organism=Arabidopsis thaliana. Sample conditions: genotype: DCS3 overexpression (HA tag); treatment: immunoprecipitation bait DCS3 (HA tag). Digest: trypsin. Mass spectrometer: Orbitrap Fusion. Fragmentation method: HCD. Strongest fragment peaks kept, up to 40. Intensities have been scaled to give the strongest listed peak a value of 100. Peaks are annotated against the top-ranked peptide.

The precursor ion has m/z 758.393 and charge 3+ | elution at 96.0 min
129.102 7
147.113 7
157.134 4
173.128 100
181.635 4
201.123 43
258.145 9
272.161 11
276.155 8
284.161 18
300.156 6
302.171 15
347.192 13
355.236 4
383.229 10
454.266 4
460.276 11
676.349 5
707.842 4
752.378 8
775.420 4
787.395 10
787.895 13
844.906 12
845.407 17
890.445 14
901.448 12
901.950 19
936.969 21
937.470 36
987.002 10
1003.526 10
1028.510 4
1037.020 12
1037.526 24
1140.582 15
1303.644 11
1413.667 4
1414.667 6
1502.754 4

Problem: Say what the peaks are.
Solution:
129.102 y1-H2O
147.113 y1
173.128 a2
201.123 b2
258.145 y2-H2O
272.161 TVA internal
276.155 y2
284.161 b3-H2O
300.156 ALD internal
302.171 b3
347.192 y3
383.229 b4-H2O
454.266 b5-H2O
460.276 y4
676.349 y6
707.842 y12-NH3++
752.378 precursor-H2O+++
775.420 y7
787.395 y14++
787.895 y14++ isotope
844.906 y15++
845.407 y15++ isotope
890.445 y8
901.448 y16++
901.950 y16++ isotope
936.969 y17++
937.470 y17++ isotope
1003.526 y9
1028.510 y19-NH3++
1037.020 y19++
1037.526 y19++ isotope
1140.582 y10
1303.644 y11
1414.667 y12-NH3
1502.754 y13

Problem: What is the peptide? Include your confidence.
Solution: TVTVALDAAQYHIDVTDIAEK
Confidence: 99%

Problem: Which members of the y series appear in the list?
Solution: y1, y2, y3, y4, y6, y7, y8, y9, y10, y11, y13, y14, y15, y16, y17 and y19.

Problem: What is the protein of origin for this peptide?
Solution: EMB2765 (AXX17_At2g35650, A0A178VV92), residues 676 to 696; the same sequence is also encoded elsewhere (other genes: 4).

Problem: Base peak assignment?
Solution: m/z: 173.128 | Ion: a2 | Description: the first 2 residues (TV), charge 1+, minus CO